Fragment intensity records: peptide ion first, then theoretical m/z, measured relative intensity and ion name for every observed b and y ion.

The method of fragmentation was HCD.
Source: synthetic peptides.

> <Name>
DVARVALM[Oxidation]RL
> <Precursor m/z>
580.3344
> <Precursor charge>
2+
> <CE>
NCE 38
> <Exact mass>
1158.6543
#m/z, rel. int., Ion
132.10, 0.28, y1
215.10, 1.00, b2
286.14, 0.16, b3
288.20, 0.18, y2
306.68, 0.07, b6(2+)
310.18, 0.18, y5(2+)
363.22, 0.04, b7(2+)
435.24, 0.07, y3
514.79, 0.17, b9(2+)
522.82, 0.30, y9(2+)
612.35, 0.62, b6
619.36, 0.20, y5
718.43, 0.19, y6
725.43, 0.93, b7
872.47, 0.17, b8

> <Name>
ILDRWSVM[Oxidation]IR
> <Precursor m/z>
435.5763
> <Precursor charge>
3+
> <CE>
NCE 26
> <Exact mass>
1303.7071
#m/z, rel. int., Ion
175.12, 0.02, y1
227.18, 0.03, b2
267.66, 0.01, y4(2+)
288.20, 0.01, y2
435.24, 0.05, y3
482.26, 0.11, y7(2+)
498.30, 0.01, b4
534.31, 0.02, y4
539.78, 0.61, y8(2+)
596.32, 1.00, y9(2+)
621.34, 0.02, y5
771.41, 0.01, b6
807.42, 0.02, y6
870.48, 0.01, b7
1017.52, 0.01, b8

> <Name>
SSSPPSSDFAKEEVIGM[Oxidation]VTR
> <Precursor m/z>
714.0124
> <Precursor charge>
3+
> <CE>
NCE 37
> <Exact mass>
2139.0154
#m/z, rel. int., Ion
175.07, 0.20, b2
175.12, 0.37, y1
262.10, 0.04, b3
276.17, 0.13, y2
375.24, 0.15, y3
522.27, 0.11, y4
579.29, 1.00, y5
589.32, 0.12, y10(2+)
692.38, 0.76, y6
698.37, 0.09, y12(2+)
791.44, 0.29, y7
799.40, 0.11, y14(2+)
842.91, 0.22, y15(2+)
891.44, 0.59, y16(2+)
920.49, 0.37, y8
939.97, 0.29, y17(2+)
1049.53, 0.38, y9
1091.50, 0.07, b11
1177.62, 0.18, y10
1248.66, 0.11, y11
1395.73, 0.07, y12

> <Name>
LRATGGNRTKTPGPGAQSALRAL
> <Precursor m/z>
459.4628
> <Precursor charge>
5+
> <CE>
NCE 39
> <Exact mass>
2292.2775
#m/z, rel. int., Ion
132.10, 0.12, y1
203.14, 0.04, y2
270.19, 0.14, b2
341.23, 0.07, b3
359.24, 0.47, y3
386.22, 0.04, b11(3+)
413.74, 0.06, b8(2+)
415.25, 0.01, y8(2+)
437.58, 0.11, b13(3+)
464.26, 0.09, b9(2+)
472.32, 1.00, y4
488.94, 0.06, b15(3+)
499.30, 0.04, b5
512.62, 0.11, b16(3+)
528.31, 0.13, b10(2+)
543.36, 0.34, y5
555.30, 0.03, b17(3+)
556.32, 0.05, b6
569.32, 0.03, y12(2+)
578.83, 0.05, b11(2+)
619.85, 0.03, y13(2+)
630.39, 0.32, y6
655.87, 0.23, b13(2+)
675.37, 0.05, y21(3+)
683.89, 0.02, y14(2+)
732.91, 0.06, b15(2+)
768.42, 0.06, b16(2+)
869.49, 0.02, y17(2+)
927.51, 0.03, b9